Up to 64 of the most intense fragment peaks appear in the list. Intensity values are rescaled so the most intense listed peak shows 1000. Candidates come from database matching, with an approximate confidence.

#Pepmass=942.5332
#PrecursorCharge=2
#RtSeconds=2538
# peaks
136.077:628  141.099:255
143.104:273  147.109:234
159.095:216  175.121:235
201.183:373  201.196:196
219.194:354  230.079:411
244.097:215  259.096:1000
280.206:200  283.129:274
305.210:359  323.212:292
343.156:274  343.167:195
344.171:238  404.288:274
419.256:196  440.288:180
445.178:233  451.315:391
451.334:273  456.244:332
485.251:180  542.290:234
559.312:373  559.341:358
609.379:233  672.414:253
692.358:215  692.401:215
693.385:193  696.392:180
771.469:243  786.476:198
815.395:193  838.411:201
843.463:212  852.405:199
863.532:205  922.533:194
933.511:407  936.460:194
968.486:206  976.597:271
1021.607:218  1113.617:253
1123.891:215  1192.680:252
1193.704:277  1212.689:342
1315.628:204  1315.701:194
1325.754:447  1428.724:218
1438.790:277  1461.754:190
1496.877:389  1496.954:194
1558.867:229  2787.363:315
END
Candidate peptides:
1. [iTRAQ8plex]-Q[Ammonia-loss]IYPPINVLPSLSR, probability 35%
Neutral mass: 1883.052 Da
Ion assignments:
immonium Y: 136.077
b9: 1325.754
y5: 559.312
cleaved tag: 305.210
b8: 1212.689
y6: 672.414
b7: 1113.617
y7: 771.469
y1: 175.121
y5-NH3: 542.290
b3: 692.401

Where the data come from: Material from Arachis hypogaea was analysed. Sample conditions: run type: fraction series; material: shell; extract: high-pH reversed-phase peptide fraction; itraq channels: mixed treatment conditions. The digesting enzyme was trypsin. These spectra were measured on TripleTOF 5600.